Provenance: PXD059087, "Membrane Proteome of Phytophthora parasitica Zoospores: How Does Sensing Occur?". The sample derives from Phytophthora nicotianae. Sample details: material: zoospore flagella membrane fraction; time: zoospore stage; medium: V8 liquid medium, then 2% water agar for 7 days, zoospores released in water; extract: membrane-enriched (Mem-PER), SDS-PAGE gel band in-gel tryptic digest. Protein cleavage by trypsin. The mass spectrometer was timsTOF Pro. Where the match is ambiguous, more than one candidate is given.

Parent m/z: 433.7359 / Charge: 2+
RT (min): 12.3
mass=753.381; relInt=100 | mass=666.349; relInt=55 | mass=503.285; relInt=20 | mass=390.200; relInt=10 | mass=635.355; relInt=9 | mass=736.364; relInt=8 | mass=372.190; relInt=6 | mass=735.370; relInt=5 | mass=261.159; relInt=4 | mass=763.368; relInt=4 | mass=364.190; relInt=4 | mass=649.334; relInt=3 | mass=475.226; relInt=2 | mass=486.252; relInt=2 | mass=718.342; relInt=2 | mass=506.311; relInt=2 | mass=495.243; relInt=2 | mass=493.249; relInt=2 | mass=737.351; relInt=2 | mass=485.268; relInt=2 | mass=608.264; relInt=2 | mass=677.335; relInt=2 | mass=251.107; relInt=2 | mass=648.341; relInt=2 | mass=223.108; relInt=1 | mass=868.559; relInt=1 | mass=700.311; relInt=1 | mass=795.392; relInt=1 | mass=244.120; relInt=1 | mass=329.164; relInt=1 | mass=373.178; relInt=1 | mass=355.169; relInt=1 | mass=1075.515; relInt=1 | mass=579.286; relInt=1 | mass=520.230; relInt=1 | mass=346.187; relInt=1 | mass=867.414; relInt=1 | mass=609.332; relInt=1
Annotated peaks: [(261.159, "y(2)"), (390.200, "y(3)"), (503.285, "y(4)"), (666.349, "y(5)"), (753.381, "y(6)"), (364.190, "b(3)"), (372.190, "y(3)-H2O"), (373.178, "y(3)-NH3"), (648.341, "y(5)-H2O"), (735.370, "y(6)-H2O")]
Proposed sequence: LSYLENK
Match confidence: confident, 99%
Modified residues: none | Molecular formula: C39H63N9O13 | Precursor mass error: +3.1 ppm | Cleavages seen: 5 of 6 | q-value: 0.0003 | Observed mass: 865.457 Da | Order not shown by the fragments: N6-K7